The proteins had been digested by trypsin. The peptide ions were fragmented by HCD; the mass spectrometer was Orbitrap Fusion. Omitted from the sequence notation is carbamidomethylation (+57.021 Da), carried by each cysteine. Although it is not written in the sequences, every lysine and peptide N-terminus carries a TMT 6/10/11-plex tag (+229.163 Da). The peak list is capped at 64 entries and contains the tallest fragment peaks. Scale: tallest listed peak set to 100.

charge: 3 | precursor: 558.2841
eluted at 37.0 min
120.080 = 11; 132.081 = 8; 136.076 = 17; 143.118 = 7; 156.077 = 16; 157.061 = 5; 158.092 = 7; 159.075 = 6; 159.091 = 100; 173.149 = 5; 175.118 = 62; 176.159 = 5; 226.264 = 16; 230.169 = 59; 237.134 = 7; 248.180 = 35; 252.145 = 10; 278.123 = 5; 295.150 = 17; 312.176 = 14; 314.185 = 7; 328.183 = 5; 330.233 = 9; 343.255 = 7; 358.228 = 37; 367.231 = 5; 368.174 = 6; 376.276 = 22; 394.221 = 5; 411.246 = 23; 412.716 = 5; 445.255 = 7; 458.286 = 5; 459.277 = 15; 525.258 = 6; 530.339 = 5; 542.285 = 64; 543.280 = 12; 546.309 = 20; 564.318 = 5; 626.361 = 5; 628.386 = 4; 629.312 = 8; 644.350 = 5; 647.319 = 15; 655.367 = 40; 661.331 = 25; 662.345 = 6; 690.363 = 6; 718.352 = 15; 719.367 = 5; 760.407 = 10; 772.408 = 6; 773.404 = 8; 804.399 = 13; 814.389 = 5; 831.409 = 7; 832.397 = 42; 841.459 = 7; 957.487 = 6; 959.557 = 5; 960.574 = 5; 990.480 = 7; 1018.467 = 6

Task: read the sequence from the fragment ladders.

The precursor is at m/z 558.2841, its charge is 3+, and its neutral mass is 1671.830 Da.

From a start of water plus a proton (19.018), the y ions read from the C-terminal end:
y1 175.118: +156.100 = R
y2 312.176: +137.058 = H
y3 411.246: +99.070 = V
y4 542.285: +131.039 = M
y5 655.367: +113.082 = L/I
y6 841.459: +186.092 = W
From the end of the y ladder to the whole peptide (MH+): 831.38 = residues not identified by this step

Take a proton (1.007) as the start and read the b series from the N-terminus:
b1 358.228: +357.221 = Q with the terminal +229.16
b2 459.277: +101.049 = T
b3 546.309: +87.032 = S
b4 661.331: +115.022 = D
b5 718.352: +57.021 = G
b6 832.397: +114.045 = N
b7 1018.467: +186.070 = W

The match is the peptide QTSDGNWLMVHR. Its calculated mass is 1671.835 Da. Telling L from I takes more than these masses.

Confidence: 99%
Interpreted peaks:
* 175.118 = y1
* 312.176 = y2
* 411.246 = y3
* 542.285 = y4
* 655.367 = y5
* 328.183 = y5 2+
* 841.459 = y6
* 358.228 = b1
* 459.277 = b2
* 546.309 = b3
* 661.331 = b4
* 718.352 = b5
* 832.397 = b6
* 1018.467 = b7
* 158.092 = y1-NH3
* 295.150 = y2-NH3
* 394.221 = y3-NH3
* 525.258 = y4-NH3
* 412.716 = y6-NH3 2+
* 814.389 = b6-H2O
* 330.233 = a1
* 690.363 = a5
* 804.399 = a6
* 990.480 = a7
* 237.134 = internal-VH
* 368.174 = internal-MVH
* 159.091 = imm W
* 230.169 = whole tag